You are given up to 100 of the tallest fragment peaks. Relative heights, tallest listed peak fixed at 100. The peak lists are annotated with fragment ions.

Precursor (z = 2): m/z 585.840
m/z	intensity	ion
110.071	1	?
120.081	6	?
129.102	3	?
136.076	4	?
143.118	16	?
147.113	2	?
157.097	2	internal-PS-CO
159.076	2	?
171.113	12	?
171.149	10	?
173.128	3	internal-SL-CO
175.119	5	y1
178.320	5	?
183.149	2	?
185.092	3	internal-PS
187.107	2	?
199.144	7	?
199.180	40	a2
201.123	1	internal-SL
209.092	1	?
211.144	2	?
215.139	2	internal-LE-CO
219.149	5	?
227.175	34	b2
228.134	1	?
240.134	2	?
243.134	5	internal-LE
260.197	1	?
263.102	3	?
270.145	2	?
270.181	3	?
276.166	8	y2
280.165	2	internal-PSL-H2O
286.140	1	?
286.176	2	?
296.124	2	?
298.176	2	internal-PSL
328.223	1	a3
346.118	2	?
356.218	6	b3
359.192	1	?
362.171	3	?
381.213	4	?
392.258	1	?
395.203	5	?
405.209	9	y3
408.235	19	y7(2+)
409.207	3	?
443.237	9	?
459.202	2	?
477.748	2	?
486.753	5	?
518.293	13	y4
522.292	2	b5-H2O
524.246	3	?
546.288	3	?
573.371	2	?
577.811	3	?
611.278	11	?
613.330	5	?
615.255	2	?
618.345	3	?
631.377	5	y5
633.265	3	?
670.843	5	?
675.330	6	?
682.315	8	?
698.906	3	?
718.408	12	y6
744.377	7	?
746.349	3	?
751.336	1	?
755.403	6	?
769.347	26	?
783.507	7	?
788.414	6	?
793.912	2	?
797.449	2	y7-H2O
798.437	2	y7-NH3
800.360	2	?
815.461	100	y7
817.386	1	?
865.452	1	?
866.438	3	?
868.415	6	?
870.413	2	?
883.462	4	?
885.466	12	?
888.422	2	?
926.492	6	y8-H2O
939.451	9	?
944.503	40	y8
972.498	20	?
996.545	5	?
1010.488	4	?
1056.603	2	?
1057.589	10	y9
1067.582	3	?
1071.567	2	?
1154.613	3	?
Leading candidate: ILEPSLLETR
Est. probability: 0.99
Monoisotopic mass: 1169.6656 Da | Explained intensity: 50% | Bonds covered: 9 of 9 | Stretches of unproven order: none
Probable second peptide in the scan: SSIAC[+57.0215]NLAAVSASEGYR [z=3] - 359.19 = b4, 395.20 = y3, 524.25 = y4, 611.28 = y5, 633.27 = b6, 682.32 = y6, 746.35 = b7, 769.35 = y7, 817.39 = b8, 868.42 = y8, 888.42 = b9, 939.45 = y9, 1010.49 = y10

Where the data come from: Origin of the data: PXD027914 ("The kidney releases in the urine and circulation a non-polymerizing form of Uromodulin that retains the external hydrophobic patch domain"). Recorded for this sample: organism: Homo sapiens; method: Orbitrap Fusion Lumos, trypsin digest, EThcD. The proteins had been digested by trypsin. Fragmentation = HCD.